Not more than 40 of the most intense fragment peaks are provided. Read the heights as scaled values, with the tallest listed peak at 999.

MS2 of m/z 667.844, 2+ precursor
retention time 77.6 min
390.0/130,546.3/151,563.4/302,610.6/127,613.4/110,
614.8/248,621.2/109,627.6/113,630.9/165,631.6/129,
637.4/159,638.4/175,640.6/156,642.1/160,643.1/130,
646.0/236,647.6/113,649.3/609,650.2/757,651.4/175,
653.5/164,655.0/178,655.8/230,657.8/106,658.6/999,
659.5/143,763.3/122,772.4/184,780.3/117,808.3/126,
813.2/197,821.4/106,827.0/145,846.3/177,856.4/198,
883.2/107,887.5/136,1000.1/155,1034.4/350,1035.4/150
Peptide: [+27.9949]-DFVVGLLDLC[+57.0215]R
Conf.: 85%
Alternatives: n/a
Theoretical neutral mass: 1333.6700 Da; Cleavages seen: 5 of 10; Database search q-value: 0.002; Order not shown by the fragments: D1-V3, L9-R11
What each peak is: y4 563.4, y7 846.3, b3 390.0, b5 546.3, b7 772.4, b8 887.5, prec-H2O^2 658.6

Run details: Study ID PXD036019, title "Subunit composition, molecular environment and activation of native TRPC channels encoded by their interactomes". Species listed for the study: Mus musculus and Rattus norvegicus. Sample details: material: brain plasma membrane-enriched fraction; extract: solubilised in ComplexioLyte CL-91. enzyme=trypsin. Low-resolution MS/MS; allow 0.5 m/z on fragment masses.